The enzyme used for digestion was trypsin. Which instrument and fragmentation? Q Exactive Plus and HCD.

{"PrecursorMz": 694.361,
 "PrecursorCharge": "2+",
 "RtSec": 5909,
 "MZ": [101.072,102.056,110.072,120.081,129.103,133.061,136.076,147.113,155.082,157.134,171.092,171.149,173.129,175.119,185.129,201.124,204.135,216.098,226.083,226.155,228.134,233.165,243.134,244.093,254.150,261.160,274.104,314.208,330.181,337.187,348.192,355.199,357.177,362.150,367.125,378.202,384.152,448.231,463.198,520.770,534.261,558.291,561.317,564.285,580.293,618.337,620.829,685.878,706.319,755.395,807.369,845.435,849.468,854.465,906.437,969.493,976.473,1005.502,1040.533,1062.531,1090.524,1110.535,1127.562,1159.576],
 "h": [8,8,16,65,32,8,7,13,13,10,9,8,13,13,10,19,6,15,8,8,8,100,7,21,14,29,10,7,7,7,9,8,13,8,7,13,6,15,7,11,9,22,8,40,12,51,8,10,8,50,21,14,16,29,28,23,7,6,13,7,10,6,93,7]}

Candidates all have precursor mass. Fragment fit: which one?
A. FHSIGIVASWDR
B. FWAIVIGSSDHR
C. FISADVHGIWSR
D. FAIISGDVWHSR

C - FISADVHGIWSR.

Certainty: confident
Fragment matches: 110.072 = imm(H) | 120.081 = imm(F) | 173.129 = int. IS-CO | 175.119 = y(1) | 201.124 = int. IS | 233.165 = a(2) | 261.160 = b(2) | 274.104 = int. SAD | 330.181 = b(3)-H2O | 348.192 = b(3) | 378.202 = y(6) 2+ | 448.231 = y(3) | 520.770 = y(9) 2+ | 534.261 = b(5) | 561.317 = y(4) | 564.285 = y(10) 2+ | 618.337 = y(5) | 620.829 = y(11) 2+ | 755.395 = y(6) | 854.465 = y(7) | 969.493 = y(8) | 1040.533 = y(9) | 1110.535 = y(10)-NH3 | 1127.562 = y(10)